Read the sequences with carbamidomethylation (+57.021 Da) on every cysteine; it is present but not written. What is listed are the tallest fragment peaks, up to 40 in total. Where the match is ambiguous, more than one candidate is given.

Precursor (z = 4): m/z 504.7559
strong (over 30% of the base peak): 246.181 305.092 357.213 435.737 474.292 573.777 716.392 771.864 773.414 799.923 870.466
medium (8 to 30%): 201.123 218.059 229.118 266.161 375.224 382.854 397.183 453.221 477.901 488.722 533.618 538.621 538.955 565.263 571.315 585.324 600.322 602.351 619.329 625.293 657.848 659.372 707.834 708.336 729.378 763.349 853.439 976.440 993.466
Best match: CGSLGNIHHK[Acetyl]PGGGQVEVK
Chance of being right: 0.90
Chemical formula: C85H138N28O27S
Theoretical neutral mass: 2015.0007 Da
Mass error: -3.1 ppm
Bonds covered: 14 of 18
Protein match: Microtubule-associated protein tau (MAPT, P10636)
Protein positions: 639-657
Taxon: Homo sapiens
Measured neutral mass: 2014.994 Da
Stretches of unproven order: G5-I7, V18-K19
What each peak is: 201.123 is SL internal, 218.059 is b2+, 229.118 is VE internal, 246.181 is y2+, 305.092 is b3+, 357.213 is y3-H2O+, 375.224 is y3+, 382.854 is b10+++, 397.183 is PGGGQ internal, 435.737 is y9++, 453.221 is b13+++, 474.292 is y4+, 488.722 is b9++, 533.618 is y15+++, 565.263 is b10-NH3++, 571.315 is y16+++, 573.777 is b10++, 585.324 is y5-NH3+, 600.322 is y17+++, 602.351 is y5+, 619.329 is y18+++, 657.848 is y12++, 659.372 is y6+, 707.834 is b14++, 708.336 is b14++ isotope, 716.392 is y7+, 763.349 is b15-NH3++, 771.864 is b15++, 773.414 is y8+, 799.923 is y15++, 853.439 is y9-NH3+, 870.466 is y9+, 976.440 is b9+

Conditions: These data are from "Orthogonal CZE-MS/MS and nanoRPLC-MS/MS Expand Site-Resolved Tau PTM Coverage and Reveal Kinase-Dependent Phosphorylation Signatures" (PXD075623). The specimen is from Homo sapiens. Sample conditions: material: recombinant tau protein; treatment: GSK3β in vitro phosphorylation; tau isoform: 2N4R. Proteins were subjected to digestion with trypsin. MS instrument: Orbitrap Exploris 480 | fragmentation: HCD.